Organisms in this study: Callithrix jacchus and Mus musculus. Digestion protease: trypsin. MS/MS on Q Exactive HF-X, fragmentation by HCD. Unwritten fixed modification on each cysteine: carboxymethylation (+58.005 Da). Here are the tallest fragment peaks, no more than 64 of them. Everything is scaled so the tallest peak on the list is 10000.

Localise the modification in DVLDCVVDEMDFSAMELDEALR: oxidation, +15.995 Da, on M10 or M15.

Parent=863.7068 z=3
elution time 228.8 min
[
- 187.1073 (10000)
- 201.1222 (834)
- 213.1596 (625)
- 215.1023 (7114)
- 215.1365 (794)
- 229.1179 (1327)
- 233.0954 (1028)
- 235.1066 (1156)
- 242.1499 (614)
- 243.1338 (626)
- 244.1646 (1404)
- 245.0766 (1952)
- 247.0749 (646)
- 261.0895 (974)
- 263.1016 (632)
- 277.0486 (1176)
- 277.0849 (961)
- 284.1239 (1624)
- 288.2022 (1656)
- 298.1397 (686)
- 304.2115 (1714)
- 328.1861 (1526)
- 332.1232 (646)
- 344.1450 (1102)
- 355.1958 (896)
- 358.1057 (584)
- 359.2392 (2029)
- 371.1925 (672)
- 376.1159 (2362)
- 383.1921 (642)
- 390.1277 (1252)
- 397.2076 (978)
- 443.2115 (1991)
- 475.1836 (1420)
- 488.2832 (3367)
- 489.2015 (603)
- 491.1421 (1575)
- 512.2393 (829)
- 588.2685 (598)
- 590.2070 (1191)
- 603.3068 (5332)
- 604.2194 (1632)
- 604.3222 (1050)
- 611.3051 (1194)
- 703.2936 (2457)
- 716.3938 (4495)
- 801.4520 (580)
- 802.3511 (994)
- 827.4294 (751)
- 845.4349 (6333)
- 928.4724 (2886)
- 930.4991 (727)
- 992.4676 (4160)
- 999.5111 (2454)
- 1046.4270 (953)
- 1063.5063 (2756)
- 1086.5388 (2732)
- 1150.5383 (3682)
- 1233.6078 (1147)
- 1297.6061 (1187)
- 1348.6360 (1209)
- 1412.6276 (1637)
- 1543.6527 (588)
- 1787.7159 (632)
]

site: M15 | peptide: DVLDCVVDEMDFSAM(+15.99)ELDEALR. The site that agrees with y8+ at 992.4676, y9+ at 1063.5063 and y10+ at 1150.5383 is M15 and not M10.

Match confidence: highly likely, 95%
Could also be: DVLDCVVDEMDFSSMELDEALR, less likely, 5%
Annotation for the first candidate: 288.2022: y2+ +LR, 359.2392: y3+ +A, 488.2832: y4+ +E, 603.3068: y5+ +D, 716.3938: y6+ +L, 845.4349: y7+ +E, 992.4676: y8+ +M(+15.99), 1063.5063: y9+ +A, 1150.5383: y10+ +S, 1297.6061: y11+ +F, 1412.6276: y12+ +D, 215.1023: b2+ +DV, 328.1861: b3+ +L, 443.2115: b4+ +D, 604.2194: b5+ +C, 703.2936: b6+ +V, 1046.4270: b9+ +VDE, 827.4294: y7-H2O+, 928.4724: y8-CH4SO+, 999.5111: y9-CH4SO+, 1086.5388: y10-CH4SO+, 1233.6078: y11-CH4SO+, 1348.6360: y12-CH4SO+, 187.1073: a2+, 201.1222: internal LD-CO, 213.1596: internal VL, 215.1365: internal EL-CO, 229.1179: internal LD, 233.0954: internal CV-CO, 235.1066: internal FS, 243.1338: internal EL, 245.0766: internal DE, 247.0749: internal MD, 261.0895: internal CV, 263.1016: internal DF, 277.0486: internal DC, 277.0849: internal M(+15.99)E, 344.1450: internal VDE, 376.1159: internal DCV, 475.1836: internal DCVV, 489.2015: internal VLDC, 491.1421: internal DEMD